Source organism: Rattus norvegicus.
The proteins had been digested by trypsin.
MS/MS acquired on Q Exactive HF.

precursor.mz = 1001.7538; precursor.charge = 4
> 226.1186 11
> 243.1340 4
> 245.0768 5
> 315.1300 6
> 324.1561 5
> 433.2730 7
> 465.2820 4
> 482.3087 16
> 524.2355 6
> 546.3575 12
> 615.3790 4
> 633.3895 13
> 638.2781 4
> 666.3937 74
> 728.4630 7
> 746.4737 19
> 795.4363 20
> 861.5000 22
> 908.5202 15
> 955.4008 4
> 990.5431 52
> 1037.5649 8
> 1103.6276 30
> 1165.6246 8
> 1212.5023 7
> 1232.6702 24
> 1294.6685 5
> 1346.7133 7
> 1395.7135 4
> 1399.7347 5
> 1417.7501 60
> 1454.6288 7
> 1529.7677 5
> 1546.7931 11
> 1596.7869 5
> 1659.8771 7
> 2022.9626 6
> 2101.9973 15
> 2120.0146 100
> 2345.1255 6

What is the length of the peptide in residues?
33 amino acid residues.

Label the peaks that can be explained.
- internal-PQ, 226.12
- internal-EL, 243.13
- internal-DE, 245.08
- internal-ENA, 315.13
- internal-PPE, 324.16
- b(1), 433.27
- y(4)-NH3, 465.28
- y(4), 482.31
- internal-PPEAE, 524.24
- b(2), 546.36
- b(3)-H2O, 615.38
- b(3), 633.39
- internal-PPEAEN, 638.28
- y(6), 666.39
- b(4)-H2O, 728.46
- b(4), 746.47
- y(7), 795.44
- b(5), 861.50
- y(8), 908.52
- b(6), 990.54
- y(9), 1037.56
- b(7), 1103.63
- y(10), 1165.62
- b(8), 1232.67
- y(11), 1294.67
- b(9), 1346.71
- y(12), 1395.71
- b(10)-H2O, 1399.73
- b(10), 1417.75
- b(11)-NH3, 1529.77
- b(11), 1546.79
- y(14), 1596.79
- b(12), 1659.88
- y(18), 2022.96
- y(19)-H2O, 2102.00
- y(19), 2120.01
- y(21), 2345.13

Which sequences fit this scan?
[TMTpro]-QISIDELENAELPQPPEAENSTEQELEPSPPLR
Certainty: 99%
Competing matches: none close